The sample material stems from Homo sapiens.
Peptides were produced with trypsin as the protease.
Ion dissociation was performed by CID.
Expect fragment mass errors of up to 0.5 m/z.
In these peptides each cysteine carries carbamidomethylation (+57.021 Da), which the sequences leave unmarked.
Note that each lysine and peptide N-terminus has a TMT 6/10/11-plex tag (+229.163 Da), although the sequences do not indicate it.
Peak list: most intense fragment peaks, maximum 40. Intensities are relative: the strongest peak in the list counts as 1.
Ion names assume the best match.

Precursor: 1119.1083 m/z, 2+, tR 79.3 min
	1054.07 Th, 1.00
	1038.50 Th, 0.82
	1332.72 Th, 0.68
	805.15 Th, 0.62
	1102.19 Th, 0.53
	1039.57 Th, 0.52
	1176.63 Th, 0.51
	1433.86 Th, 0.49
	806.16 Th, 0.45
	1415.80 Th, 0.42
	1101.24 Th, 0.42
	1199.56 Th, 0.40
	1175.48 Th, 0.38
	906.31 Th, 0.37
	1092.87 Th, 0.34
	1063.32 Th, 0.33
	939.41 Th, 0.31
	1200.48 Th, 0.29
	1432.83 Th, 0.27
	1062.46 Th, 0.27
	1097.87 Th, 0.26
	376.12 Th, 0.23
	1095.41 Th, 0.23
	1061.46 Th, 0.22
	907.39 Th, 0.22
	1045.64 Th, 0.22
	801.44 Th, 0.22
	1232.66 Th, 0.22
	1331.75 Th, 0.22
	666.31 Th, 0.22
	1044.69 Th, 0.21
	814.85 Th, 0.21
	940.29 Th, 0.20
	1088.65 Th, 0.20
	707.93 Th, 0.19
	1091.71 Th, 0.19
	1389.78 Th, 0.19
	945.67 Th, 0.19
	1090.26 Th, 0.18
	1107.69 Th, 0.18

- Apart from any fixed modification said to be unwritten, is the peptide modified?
  No reportable modification.

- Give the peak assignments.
    805.15 y7
  906.31 y8
  1062.46 y10
  1199.56 y11
  939.41 b7
  1038.50 b8
  1175.48 b9
  1232.66 b10
  1331.75 b11
  666.31 b11++
  1432.83 b12
  814.85 b14++
  945.67 b16++
  707.93 y6 or b12-H2O++
  907.39 y8 iso1
  940.29 b7 iso1
  1039.57 b8 iso1
  1200.48 y11 iso1

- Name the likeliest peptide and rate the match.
    DLGPTLLVHGVTPVTCTDL	very high, 99%

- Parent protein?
  Solute carrier family 12 member 9 (SLC12A9, Q9BXP2), residues 896 to 914.

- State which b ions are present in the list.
  b7, b8, b9, b10, b11, b12, b14 and b16.

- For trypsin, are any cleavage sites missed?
  The peptide contains none.